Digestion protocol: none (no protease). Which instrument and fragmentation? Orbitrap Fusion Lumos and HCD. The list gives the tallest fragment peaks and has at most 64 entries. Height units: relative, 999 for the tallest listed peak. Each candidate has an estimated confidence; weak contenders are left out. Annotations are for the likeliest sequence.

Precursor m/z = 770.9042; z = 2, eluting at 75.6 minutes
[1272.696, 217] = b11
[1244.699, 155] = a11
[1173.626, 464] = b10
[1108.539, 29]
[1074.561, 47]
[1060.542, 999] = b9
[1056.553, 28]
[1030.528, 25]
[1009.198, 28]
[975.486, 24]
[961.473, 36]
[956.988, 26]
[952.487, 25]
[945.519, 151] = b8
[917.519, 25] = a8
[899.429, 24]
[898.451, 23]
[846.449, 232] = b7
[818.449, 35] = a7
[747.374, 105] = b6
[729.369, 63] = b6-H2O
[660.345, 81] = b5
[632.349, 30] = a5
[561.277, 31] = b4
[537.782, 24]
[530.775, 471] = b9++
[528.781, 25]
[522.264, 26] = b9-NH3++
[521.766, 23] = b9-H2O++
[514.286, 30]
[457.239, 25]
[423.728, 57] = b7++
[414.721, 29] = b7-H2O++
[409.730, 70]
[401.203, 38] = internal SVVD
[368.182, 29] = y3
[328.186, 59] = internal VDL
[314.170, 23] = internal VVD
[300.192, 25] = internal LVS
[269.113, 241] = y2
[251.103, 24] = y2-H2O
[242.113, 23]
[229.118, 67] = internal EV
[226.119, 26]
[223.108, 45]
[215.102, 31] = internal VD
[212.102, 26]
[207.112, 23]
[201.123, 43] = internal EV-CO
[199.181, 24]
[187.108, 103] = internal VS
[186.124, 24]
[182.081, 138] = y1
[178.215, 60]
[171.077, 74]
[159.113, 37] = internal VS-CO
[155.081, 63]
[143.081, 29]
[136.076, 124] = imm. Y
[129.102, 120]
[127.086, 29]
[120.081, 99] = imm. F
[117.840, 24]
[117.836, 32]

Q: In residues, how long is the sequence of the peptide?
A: It contains 13 residues.

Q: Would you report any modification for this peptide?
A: The answer is no.

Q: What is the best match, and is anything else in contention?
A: FQREVSVVDLVSY [high]

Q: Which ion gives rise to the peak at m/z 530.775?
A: The ion b9++ gives the peak at m/z 530.775; it corresponds to the first 9 residues (FQREVSVVD), charge 2+.

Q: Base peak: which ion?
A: m/z 1060.542 is assigned as b9, that is, the first 9 residues (FQREVSVVD), charge 1+.

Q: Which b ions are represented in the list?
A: b4, b5, b6, b7, b8, b9, b10 and b11.